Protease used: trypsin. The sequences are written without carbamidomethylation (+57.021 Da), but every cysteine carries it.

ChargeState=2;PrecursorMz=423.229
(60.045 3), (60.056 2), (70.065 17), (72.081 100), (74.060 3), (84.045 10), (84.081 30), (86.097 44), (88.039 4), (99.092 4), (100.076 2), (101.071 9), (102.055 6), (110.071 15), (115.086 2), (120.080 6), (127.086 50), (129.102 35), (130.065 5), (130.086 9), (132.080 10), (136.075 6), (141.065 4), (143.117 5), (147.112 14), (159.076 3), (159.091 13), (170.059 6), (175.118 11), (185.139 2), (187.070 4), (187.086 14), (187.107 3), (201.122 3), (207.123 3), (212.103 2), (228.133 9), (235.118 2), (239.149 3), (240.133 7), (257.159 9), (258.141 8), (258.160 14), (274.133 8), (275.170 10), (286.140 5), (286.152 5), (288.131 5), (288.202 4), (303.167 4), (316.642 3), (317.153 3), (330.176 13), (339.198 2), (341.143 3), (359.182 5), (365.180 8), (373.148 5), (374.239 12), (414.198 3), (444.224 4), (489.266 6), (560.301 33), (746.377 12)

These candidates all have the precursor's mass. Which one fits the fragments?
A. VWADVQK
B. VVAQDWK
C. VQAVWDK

VWADVQK, option A.

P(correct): 99%
Annotated peaks: y1 (147.112); y2 (275.170); y3 (374.239); y4 (489.266); y5 (560.301); y6 (746.377); b2 (286.152); y1-H2O (129.102); y1-NH3 (130.086); y2-H2O (257.159); y2-NH3 (258.141); y6-NH3(2+) (365.180); a2 (258.160); ADV internal (286.140); WAD internal (373.148); ADVQ internal (414.198); imm. V (72.081); imm. Q-NH3 (84.045); imm. K-NH3 (84.081); imm. D (88.039); imm. Q (101.071); imm. W (159.091)